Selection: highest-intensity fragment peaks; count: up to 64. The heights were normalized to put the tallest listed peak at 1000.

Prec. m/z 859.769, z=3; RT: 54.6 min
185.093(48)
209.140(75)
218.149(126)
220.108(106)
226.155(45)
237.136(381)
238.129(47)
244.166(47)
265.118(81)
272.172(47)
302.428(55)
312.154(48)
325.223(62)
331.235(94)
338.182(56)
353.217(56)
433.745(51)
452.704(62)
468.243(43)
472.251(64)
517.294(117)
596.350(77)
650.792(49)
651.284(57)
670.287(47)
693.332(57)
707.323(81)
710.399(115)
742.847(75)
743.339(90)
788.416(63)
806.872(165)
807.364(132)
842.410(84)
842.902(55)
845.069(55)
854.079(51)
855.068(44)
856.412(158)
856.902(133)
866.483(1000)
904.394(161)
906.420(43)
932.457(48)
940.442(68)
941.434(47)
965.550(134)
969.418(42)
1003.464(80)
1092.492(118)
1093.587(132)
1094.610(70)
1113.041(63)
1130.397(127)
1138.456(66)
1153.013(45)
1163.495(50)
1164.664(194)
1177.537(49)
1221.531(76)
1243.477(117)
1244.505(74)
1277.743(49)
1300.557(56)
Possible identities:
#1 K(+27.99)PVDEYKDC(+57.02)HLAQVPSHTVVAR, very low
Explained peaks:
y8	866.483
y11	1164.664
b13^2	806.872
b14^2	856.412
y9	965.550
b11^2	707.323
b8	1003.464
b12^2	742.847
y19^2	1113.041
a3	325.223
int HTV	338.182
b10	1300.557
b3	353.217
y8^2	433.745
p-NH3^3	854.079
b9	1163.495
b10^2	650.792
y12	1277.743
int PVD	312.154
int PS	185.093
a2	226.155
b4	468.243

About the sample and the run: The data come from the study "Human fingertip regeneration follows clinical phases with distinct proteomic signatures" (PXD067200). The sample comes from Homo sapiens. Experimental condition: material: wound fluid; clinical group: fingertip amputation wound; treatment: silicone finger cap. Protease for the digest: trypsin. Tandem mass spectra were obtained on Q Exactive HF.